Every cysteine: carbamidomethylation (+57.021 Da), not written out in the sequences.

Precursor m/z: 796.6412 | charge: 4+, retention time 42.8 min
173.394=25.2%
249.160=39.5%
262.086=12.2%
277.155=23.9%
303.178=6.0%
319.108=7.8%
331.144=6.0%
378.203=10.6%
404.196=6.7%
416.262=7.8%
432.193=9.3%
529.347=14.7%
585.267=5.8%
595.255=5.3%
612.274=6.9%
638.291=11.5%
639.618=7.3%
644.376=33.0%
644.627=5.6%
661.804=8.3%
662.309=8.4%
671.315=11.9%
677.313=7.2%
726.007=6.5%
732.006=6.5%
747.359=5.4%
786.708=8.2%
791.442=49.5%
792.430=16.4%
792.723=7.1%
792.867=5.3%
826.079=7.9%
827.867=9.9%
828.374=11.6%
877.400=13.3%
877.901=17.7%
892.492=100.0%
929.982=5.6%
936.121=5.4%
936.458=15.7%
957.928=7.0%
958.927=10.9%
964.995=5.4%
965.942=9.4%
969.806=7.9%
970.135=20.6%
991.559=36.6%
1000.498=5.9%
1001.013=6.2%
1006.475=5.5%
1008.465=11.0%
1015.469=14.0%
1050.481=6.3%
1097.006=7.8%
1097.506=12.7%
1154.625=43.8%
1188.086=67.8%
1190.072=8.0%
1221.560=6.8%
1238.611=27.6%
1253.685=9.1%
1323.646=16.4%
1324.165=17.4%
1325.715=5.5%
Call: IYTCGITPYDAAHMGHAAVYVTFDLLQR (confidence 99%)
Modifications: only the fixed ones; Error: +1.2 ppm; Share of listed intensity explained: 66%; Bond coverage: 15 of 27; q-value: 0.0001; Protein's organism: Ferrimicrobium acidiphilum
Peaks accounted for:
- a2, 249.160
- internal TC, 262.086
- b2, 277.155
- y2, 303.178
- internal TCG, 319.108
- internal CGI, 331.144
- b3, 378.203
- y3, 416.262
- internal TCGI, 432.193
- y4, 529.347
- b5, 595.255
- y5, 644.376
- b19 3+, 677.313
- y6, 791.442
- y22 3+, 826.079
- y7, 892.492
- y25 3+, 936.121
- y25 3+ iso1, 936.458
- y17 2+, 964.995
- b18 2+, 965.942
- y26 3+, 969.806
- y26 3+ iso1, 970.135
- y8, 991.559
- b19 2+, 1015.469
- b20 2+, 1097.006
- b20 2+ iso1, 1097.506
- y9, 1154.625
- y21 2+, 1188.086
- y22 2+, 1238.611
- y10, 1253.685

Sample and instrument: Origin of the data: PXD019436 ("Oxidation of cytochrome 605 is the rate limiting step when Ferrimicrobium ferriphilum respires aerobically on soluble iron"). The sample originates from Ferrimicrobium acidiphilum DSM 19497. Experimental condition: run type: fraction series; strain: DSM 19497; material: cells; fraction: basic reverse phase fraction 06. The proteins had been digested by trypsin. How were the spectra acquired? On Orbitrap Fusion, using HCD.